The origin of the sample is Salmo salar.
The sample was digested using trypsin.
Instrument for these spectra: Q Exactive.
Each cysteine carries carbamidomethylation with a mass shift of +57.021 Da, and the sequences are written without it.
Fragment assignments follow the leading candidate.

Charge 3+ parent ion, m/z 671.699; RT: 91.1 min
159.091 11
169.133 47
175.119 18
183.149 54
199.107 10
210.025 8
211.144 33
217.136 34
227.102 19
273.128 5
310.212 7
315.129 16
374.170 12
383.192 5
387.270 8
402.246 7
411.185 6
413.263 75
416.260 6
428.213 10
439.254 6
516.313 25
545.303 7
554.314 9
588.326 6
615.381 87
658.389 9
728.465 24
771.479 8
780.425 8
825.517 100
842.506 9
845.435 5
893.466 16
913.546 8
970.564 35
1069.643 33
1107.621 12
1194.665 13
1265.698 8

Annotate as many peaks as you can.
y1 +R = 175.12, y3 +QI = 416.26, y4 +E = 545.30, y5 +L = 658.39, y6 +L = 771.48, y7 +A = 842.51, y8 +A = 913.55, y9 +G = 970.56, y10 +H = 1107.62, y10^2 = 554.31, y11 +S = 1194.67, y12 +A = 1265.70, y14^2 +FF = 780.43, y16^2 +PE = 893.47, b2-NH3 = 211.14, internal-PEF = 374.17

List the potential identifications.
KVPEFFASHGAALLEQIR
Certainty: 0.90